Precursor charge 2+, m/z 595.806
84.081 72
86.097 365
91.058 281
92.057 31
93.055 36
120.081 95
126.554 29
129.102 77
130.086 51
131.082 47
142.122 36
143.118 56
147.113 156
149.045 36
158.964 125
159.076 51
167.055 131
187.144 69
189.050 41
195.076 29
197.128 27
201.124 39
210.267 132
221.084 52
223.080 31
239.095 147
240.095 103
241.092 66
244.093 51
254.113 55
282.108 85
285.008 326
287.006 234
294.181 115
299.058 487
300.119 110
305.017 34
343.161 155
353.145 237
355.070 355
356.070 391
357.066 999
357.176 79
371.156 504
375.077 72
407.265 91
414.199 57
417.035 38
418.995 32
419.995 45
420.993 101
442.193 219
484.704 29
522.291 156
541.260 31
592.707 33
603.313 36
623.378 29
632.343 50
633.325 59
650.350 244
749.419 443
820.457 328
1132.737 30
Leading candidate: (pyro)-QTSAAVQDLFK
Assignment confidence: 99%
Calculated monoisotopic mass: 1189.5979 Da
Explained intensity: 44%
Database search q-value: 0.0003
Source protein: TPR repeat protein (NCAV_0407, A0A2K5APM4)
Residues: 38-48
Measured neutral mass: 1189.597 Da
Stretches of unproven order: Q1-S3
Annotated peaks:
| m/z | ion |
|---|---|
| 147.11 | y1+ |
| 294.18 | y2+ |
| 407.27 | y3+ |
| 522.29 | y4+ |
| 650.35 | y5+ |
| 749.42 | y6+ |
| 820.46 | y7+ |
| 300.12 | b3+ |
| 371.16 | b4+ |
| 442.19 | b5+ |
| 541.26 | b6+ |
| 129.10 | y1-H2O+ |
| 130.09 | y1-NH3+ |
| 632.34 | y5-H2O+ |
| 633.33 | y5-NH3+ |
| 195.08 | b2-H2O+ |
| 282.11 | b3-H2O+ |
| 353.15 | b4-H2O+ |
| 343.16 | a4+ |
| 414.20 | a5+ |
| 357.18 | internal QDL |
| 84.08 | imm K-NH3 |
| 86.10 | imm L/I |
| 120.08 | imm F |

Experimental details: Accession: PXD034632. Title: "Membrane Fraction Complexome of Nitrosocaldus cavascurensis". Species of origin: Candidatus Nitrosocaldus cavascurensis. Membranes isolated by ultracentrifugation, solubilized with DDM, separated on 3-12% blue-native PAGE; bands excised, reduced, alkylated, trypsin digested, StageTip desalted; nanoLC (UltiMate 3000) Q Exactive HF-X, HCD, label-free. Proteins were subjected to digestion with trypsin. Multiply charged fragments may be listed at their singly charged m/z, since the data were charge-deconvoluted.